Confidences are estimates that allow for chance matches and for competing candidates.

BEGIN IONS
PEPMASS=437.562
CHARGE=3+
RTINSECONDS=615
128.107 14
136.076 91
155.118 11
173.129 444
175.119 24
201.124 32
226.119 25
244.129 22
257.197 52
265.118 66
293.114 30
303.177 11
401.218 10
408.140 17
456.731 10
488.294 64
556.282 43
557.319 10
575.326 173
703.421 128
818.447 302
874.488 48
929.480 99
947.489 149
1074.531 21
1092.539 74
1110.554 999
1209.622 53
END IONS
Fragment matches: y_1 = 175.119, y_2 = 303.177, y_4 = 488.294, y_5 = 575.326, y_6 = 703.421, y_7 = 818.447, y_8 = 947.489, y_9 = 1110.554, y_10 = 1209.622, b_2 = 201.124, y_5-H2O = 557.319, y_7-NH3 2+ = 401.218, y_8-H2O = 929.480, y_9-H2O = 1092.539, a_2 = 173.129, int. DK = 244.129, int. YE-CO = 265.118, int. YE = 293.114, int. YED = 408.140, imm. Y = 136.076
Top hit: TVYEDKSGKQR, 99%
Modified residues: none; Chemical formula: C55H91N17O20; Calculated mass: 1309.6626 Da; Intensity explained: 93%; Observed mass: 1309.664 Da

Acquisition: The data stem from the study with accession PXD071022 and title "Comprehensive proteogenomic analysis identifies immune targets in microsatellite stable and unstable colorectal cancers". Biological source: Homo sapiens. Conditions of this sample: material: primary tumor tissue (colon); clinical group: colorectal adenocarcinoma; extract: HLA class I peptides (W6/32 immunoprecipitation). No enzymatic digestion preceded the measurement of these peptides. Analysis was carried out on Orbitrap Ascend.